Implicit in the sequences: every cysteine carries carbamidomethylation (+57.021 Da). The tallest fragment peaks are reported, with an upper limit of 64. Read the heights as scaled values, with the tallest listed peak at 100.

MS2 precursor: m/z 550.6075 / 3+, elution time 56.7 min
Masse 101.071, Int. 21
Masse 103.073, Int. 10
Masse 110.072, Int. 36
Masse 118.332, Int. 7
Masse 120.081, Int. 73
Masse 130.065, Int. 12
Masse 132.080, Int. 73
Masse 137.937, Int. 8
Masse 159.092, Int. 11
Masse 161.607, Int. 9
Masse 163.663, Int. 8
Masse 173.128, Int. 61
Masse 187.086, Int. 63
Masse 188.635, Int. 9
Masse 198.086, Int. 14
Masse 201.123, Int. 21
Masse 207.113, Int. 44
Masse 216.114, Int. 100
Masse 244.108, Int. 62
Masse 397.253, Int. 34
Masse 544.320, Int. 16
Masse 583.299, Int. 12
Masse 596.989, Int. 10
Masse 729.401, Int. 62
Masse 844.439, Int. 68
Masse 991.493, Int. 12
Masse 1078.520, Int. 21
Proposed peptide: GWQSLSFDGGAFHLK
Confidence in the match: 99%
Not ruled out: none
Mods: none
Calculated monoisotopic mass: 1648.7998 Da
Matched intensity: 60%
Cleavages seen: 6 of 14
Source protein: Hydroxyproline dehydrogenase (PRODH2, Q9UF12)
Residues: 18-32
Species: Homo sapiens
Order not fixed by the main ion series: G1-W2, Q3-L5, F7-D8, G9-A11, H13-K15
Identified fragments: 101.071 immonium Q, 110.072 immonium H, 120.081 immonium F, 159.092 immonium W, 173.128 internal SL-CO, 201.123 internal SL, 216.114 a2, 244.108 b2, 397.253 y3, 544.320 y4, 729.401 y7, 991.493 y9, 1078.520 y10

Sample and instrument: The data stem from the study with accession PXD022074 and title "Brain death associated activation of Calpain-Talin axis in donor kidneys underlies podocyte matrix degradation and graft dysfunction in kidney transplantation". Origin (species): Homo sapiens. Recorded for this sample: run type: fraction series; material: kidney cortex biopsy, pooled; fraction: gel slice 14. The peptides come from proteins digested with trypsin. The instrument used was Q Exactive HF.